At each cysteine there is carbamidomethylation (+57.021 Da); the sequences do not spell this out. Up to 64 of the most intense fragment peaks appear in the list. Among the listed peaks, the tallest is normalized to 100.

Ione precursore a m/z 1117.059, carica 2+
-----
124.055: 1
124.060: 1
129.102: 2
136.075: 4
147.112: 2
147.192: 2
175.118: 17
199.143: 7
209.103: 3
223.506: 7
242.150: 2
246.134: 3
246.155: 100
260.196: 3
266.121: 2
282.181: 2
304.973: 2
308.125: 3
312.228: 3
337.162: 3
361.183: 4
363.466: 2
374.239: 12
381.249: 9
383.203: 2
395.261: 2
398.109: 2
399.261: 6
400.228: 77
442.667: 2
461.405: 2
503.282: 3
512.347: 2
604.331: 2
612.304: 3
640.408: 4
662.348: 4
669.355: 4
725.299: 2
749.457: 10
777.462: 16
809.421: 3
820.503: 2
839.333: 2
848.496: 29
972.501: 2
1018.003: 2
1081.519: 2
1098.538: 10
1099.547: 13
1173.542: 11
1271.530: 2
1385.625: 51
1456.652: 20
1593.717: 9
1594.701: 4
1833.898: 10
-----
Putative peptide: VVLSLQHAPDATSNSTPDPQR (confidence 0.99)
Bonds covered: 11 of 20
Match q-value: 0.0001
Protein: Nuclear pore complex protein Nup98-Nup96 (Nup98, Q6PFD9)
Protein positions: 1756-1776
Species: Mus musculus
Neutral mass: 2232.103 Da
Explained peaks:
- 175.118: y1 +R
- 400.228: y3 +PQ
- 612.304: y5 +PD
- 1173.542: y11
- 1385.625: y13 +PD
- 1456.652: y14 +A
- 1593.717: y15 +H
- 1018.003: y19^2
- 199.143: b2 +VV
- 312.228: b3 +L
- 399.261: b4 +S
- 512.347: b5 +L
- 640.408: b6 +Q
- 777.462: b7 +H
- 848.496: b8 +A
- 1833.898: b18
- 383.203: y3-NH3
- 1271.530: y12-NH3
- 381.249: b4-H2O
- 820.503: a8
- 209.103: int HA
- 242.150: int LQ
- 266.121: int QH
- 337.162: int QHA

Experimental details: Organism(s): Mus musculus. The sample: material: male germ cells; fraction: fraction 2. Protease used: trypsin. The instrument in this experiment was Q Exactive HF; ions were fragmented by HCD.